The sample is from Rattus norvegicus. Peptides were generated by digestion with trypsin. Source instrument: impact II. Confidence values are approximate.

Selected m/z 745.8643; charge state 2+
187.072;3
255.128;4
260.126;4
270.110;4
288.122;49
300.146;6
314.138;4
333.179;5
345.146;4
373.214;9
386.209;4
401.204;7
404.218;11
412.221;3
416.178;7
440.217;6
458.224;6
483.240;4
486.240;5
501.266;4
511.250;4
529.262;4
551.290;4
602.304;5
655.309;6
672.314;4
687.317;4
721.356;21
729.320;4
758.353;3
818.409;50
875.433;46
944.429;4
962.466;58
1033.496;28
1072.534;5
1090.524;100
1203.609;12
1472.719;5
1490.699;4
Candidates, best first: {"TGEIGASGPP(ox)GFAGEK": 0.75}
Precursor neutral mass: 1489.714 Da
Peak assignments: 1090.524 y12; 962.466 y10; 818.409 y8; 288.122 b3; 875.433 y9; 1033.496 y11; 721.356 y7; 1203.609 y13; 404.218 y4; 401.204 b4; 458.224 b5; 655.309 b8-18; 440.217 b5-18; 602.304 y13^2+; 486.240 PP(ox)GFA internal; 333.179 y3; 1072.534 y12-18; 529.262 b6; 551.290 y5; 501.266 a6; 270.110 b3-18; 260.126 a3; 511.250 b6-18; 386.209 y4-18; 187.072 GE internal